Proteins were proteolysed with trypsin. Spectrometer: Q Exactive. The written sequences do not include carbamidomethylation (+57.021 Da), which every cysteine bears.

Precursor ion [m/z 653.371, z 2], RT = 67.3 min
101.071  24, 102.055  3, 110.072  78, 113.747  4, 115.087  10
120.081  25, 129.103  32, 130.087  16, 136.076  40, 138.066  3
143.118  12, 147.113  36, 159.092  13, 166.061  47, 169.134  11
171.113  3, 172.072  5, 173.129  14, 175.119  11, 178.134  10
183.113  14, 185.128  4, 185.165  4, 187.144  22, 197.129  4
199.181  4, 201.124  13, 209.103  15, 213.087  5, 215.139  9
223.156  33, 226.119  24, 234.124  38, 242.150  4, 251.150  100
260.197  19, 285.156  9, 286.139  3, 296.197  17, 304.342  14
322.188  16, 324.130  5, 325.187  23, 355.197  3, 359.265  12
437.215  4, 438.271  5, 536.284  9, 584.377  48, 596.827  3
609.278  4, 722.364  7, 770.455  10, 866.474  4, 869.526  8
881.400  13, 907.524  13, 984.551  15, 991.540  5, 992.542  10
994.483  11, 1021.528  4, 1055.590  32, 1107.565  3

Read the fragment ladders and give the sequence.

With m/z 653.371 and charge 2+, the precursor has a neutral mass of 1304.727 Da.

Here is the y series, read from the C-terminus and starting from water plus a proton (19.018):
y1 147.113: +128.095 = K
y2 260.197: +113.084 = L/I
y3 359.265: +99.068 = V
y5 584.377: +225.112 = tentatively P + Q, order unknown
y6 770.455: +186.078 = W
y7 869.526: +99.071 = V
y8 984.551: +115.025 = D
y9 1055.590: +71.039 = A
The last y ion falls 250.14 short of MH+, which corresponds to tentatively H + L/I, order unknown

From a start of one proton (1.007), the b ions read from the N-terminal end:
b2 251.150: +250.143 = tentatively H + L/I, order unknown
b3 322.188: +71.038 = A
b4 437.215: +115.027 = D
b5 536.284: +99.069 = V
b6 722.364: +186.080 = W

Result: [250.143]ADVW[225.112]VLK, incomplete where a mass is shown. I and L are not distinguished.

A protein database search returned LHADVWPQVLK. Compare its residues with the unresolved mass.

- LH: calculated 250.143, observed 250.143
- PQ: calculated 225.111, observed 225.112
Whole peptide: calculated 1304.724 Da, measured 1304.727.

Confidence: 0.99
Fragment annotation: {"y_1": 147.113, "y_2": 260.197, "y_3": 359.265, "y_5": 584.377, "y_6": 770.455, "y_7": 869.526, "y_8": 984.551, "y_9": 1055.590, "y_10²⁺": 596.827, "b_2": 251.150, "b_3": 322.188, "b_4": 437.215, "b_5": 536.284, "b_6": 722.364, "y_1-H2O": 129.103, "y_1-NH3": 130.087, "a_2": 223.156, "HA internal": 209.103, "PQ internal": 226.119, "ADV internal": 286.139, "HAD internal": 324.130, "PQV internal": 325.187, "PQVL internal": 438.271, "imm(Q)": 101.071, "imm(H)": 110.072, "imm(W)": 159.092}